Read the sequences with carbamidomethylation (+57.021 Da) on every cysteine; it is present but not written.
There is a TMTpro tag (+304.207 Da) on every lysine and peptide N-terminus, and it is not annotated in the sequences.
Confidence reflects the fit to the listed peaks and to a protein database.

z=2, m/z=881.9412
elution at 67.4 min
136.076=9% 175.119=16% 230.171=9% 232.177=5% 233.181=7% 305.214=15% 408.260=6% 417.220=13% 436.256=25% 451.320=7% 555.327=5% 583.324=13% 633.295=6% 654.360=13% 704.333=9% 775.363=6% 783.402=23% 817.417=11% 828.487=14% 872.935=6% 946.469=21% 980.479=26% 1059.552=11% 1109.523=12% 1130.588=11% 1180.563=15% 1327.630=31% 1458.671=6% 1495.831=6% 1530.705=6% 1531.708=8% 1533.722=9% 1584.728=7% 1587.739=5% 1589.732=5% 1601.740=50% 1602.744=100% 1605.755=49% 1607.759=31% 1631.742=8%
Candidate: MFAEYLASENQR - firm
Mods: only the fixed ones | Monoisotopic mass: 1761.8681 Da | Mass error: -0.1 ppm | Matched intensity: 47% | Bonds covered: 9 of 11 | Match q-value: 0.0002 | Measured neutral mass: 1761.868 Da | Residues whose order the peaks leave open: S8-E9, N10-Q11
Peak assignments: {"136.076": "imm(Y)", "175.119": "y1", "305.214": "whole tag", "408.260": "a1", "417.220": "y3", "436.256": "b1", "555.327": "a2", "583.324": "b2", "633.295": "y5", "654.360": "b3", "704.333": "y6", "783.402": "b4", "817.417": "y7", "872.935": "p-H2O^2", "946.469": "b5", "980.479": "y8", "1059.552": "b6", "1109.523": "y9", "1130.588": "b7", "1180.563": "y10", "1327.630": "y11"}

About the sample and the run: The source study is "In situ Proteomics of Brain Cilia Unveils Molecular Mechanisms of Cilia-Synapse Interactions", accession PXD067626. In terms of species, the sample is from Mus musculus. Conditions of this sample: extract: streptavidin-enriched biotinylated proteins; fraction: fraction 6. Cleaved with trypsin. Fragmentation by HCD.